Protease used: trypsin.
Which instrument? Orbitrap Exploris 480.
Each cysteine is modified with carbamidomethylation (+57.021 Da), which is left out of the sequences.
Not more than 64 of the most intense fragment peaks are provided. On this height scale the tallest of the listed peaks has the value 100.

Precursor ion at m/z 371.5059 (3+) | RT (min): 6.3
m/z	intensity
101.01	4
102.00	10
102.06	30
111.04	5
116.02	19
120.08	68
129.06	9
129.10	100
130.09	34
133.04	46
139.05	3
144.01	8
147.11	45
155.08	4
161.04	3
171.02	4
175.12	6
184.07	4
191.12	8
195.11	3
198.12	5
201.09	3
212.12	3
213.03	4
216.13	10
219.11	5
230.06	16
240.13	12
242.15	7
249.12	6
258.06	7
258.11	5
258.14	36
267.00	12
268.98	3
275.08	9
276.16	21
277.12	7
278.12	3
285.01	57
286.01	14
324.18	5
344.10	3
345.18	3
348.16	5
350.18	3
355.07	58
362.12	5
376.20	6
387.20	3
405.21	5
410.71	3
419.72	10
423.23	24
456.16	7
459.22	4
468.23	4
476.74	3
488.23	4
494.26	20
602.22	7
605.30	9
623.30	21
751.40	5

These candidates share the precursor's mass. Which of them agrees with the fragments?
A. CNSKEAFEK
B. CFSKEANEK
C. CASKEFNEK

A. Matched b and y fragment ions: 12 for A, 3 for B and 3 for C.

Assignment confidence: confident, 99%
What each peak is: y1-H2O (129.10), immonium F (120.08), a1 (133.04), y1 (147.11), y2-H2O (258.14), y1-NH3 (130.09), immonium E (102.06), y3 (423.23), y2 (276.16), y5 (623.30), y4 (494.26), y7++ (419.72), internal-SK (216.13), b2 (275.08), y5-H2O (605.30), internal-AF-CO (191.12), internal-FE (277.12), b2-NH3 (258.06), b5-NH3 (602.22), internal-FE-CO (249.12), y6++ (376.20), internal-AF (219.11), y3-H2O (405.21), b3 (362.12), y6 (751.40), internal-SK-H2O (198.12), internal-EAF (348.16), internal-NSKE (459.22), y8-NH3++ (468.23), y8++ (476.74), internal-EA (201.09), b3-H2O (344.10), y3++ (212.12), internal-SKE (345.18), y7-H2O++ (410.71)